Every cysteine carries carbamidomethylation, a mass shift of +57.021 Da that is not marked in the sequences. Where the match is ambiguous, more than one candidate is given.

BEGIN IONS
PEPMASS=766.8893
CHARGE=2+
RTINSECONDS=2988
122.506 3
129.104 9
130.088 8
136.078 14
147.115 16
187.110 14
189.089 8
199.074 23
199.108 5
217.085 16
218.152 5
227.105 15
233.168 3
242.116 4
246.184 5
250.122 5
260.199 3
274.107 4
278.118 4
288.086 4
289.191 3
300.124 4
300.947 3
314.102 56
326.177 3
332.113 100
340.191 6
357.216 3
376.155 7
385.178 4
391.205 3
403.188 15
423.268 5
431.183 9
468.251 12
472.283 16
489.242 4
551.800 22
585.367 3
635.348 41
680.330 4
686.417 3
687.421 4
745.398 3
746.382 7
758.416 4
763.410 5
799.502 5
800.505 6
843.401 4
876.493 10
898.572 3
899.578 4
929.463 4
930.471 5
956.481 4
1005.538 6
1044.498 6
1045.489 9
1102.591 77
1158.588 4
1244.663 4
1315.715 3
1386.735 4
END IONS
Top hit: DTDVPELQPDYLK
Estimated confidence: confident, 99%
Calculated mass: 1531.7406 Da; Precursor mass error: +15.3 ppm; Explained intensity: 75%; Bonds covered: 10 of 12; Protein's organism: Carnobacterium maltaromaticum; Measured neutral mass: 1531.764 Da
Peak annotations: 332.11: b3, 1102.59: y9, 314.10: b3-H2O, 635.35: y5, 199.07: b2-H2O, 551.80: y9(2+), 147.12: y1, 217.09: b2, 403.19: a4, 227.11: int. PE, 136.08: imm(Y), 468.25: int. PELQ, 876.49: y7, 129.10: y1-H2O, 431.18: b4, 189.09: a2, 130.09: y1-NH3, 376.16: int. PDY, 746.38: y6-NH3, 340.19: int. PEL, 1005.54: y8, 199.11: int. PE-CO, 423.27: y3, 763.41: y6, 489.24: int. PDYL, 680.33: int. PELQPD, 260.20: y2, 326.18: int. VPE, 745.40: y6-H2O
Likely also present: YGNGNQVLTLPEVK (2+), giving 246.18: y2, 472.28: y4, 585.37: y5, 686.42: y6, 799.50: y7, 898.57: y8

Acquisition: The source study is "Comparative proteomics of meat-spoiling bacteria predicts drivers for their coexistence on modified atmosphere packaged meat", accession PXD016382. Experimental condition: material: bacterial cells; medium: meat simulation medium; time: exponential growth phase. The proteins had been digested by trypsin. Data were collected with HCD fragmentation on Q Exactive HF-X.